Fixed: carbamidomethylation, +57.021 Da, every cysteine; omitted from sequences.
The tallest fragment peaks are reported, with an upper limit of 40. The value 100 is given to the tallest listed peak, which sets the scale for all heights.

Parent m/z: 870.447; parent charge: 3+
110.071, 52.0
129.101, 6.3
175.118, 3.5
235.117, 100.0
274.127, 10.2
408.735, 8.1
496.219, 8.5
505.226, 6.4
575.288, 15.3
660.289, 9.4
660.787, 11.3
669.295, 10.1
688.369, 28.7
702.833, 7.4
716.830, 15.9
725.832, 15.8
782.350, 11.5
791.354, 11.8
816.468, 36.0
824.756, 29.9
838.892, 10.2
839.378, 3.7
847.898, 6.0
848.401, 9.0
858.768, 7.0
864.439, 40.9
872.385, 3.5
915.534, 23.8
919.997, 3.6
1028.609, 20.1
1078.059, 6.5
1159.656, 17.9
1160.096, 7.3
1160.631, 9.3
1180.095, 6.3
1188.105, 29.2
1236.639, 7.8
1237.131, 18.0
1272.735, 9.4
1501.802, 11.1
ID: HPGYSTQTHVNDLMLVKLNSQAR [near certain, 99%]
Modifications: none | Chemical formula: C112H181N35O35S | Theoretical neutral mass: 2608.3180 Da | Protein's organism: Homo sapiens | Residues whose order the peaks leave open: G3-Y4, S5-Q7, N11-D12, N19-A22
Annotated peaks:
  110.071 imm(H)
  175.118 y1
  235.117 b2
  274.127 b3-H2O
  408.735 y7++
  496.219 b9-H2O++
  505.226 b9++
  575.288 y5
  660.289 b12-H2O++
  660.787 b12-NH3++
  669.295 b12++
  688.369 y6
  716.830 b13-H2O++
  725.832 b13++
  782.350 b14-H2O++
  791.354 b14++
  816.468 y7
  824.756 y22+++
  838.892 b15-H2O++
  839.378 b15-NH3++
  847.898 b15++
  848.401 b15++ isotope
  864.439 p-H2O+++
  872.385 b8
  915.534 y8
  919.997 y16++
  1028.609 y9
  1078.059 y19++
  1159.656 y10
  1188.105 y21++
  1236.639 y22++
  1237.131 y22++ isotope
  1272.735 y11
  1501.802 y13

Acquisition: The biological source of the sample is Homo sapiens. Synthetic kallikrein peptides and digested biological samples (seminal plasma, sweat) analysed on Q Exactive Plus; KLK4 immunoenrichment of seminal plasma. Proteins were subjected to digestion with trypsin. Note that fragmentation was by HCD.